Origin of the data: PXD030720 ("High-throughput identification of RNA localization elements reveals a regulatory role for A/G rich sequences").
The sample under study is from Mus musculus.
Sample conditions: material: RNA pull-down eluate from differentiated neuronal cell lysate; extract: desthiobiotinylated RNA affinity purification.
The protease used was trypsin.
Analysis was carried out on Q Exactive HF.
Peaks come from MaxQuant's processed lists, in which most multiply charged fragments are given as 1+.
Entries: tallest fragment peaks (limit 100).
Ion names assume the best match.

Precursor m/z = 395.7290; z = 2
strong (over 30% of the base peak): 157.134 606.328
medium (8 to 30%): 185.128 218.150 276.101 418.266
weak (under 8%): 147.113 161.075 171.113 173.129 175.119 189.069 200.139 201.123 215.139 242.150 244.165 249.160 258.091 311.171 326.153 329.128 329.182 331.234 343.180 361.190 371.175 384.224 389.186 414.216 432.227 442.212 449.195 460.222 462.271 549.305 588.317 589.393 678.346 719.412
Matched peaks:
147.113  y1
218.150  y2
331.234  y3
418.266  y4
549.305  y5
606.328  y6
719.412  y7
185.128  b2
242.150  b3
460.222  b5
200.139  y2-H2O
201.123  y2-NH3
588.317  y6-H2O
442.212  b5-H2O
157.134  a2
432.227  a5
161.075  internal-GM-CO
171.113  internal-IG
189.069  internal-GM
258.091  internal-GMS-H2O
276.101  internal-GMS
389.186  internal-IGMS
Top hit: AIGMSLAK, confident
Formula: C34H63N9O10S; Share of listed intensity explained: 88%; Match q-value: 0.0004; Precursor neutral mass: 789.443 Da; Order not shown by the fragments: none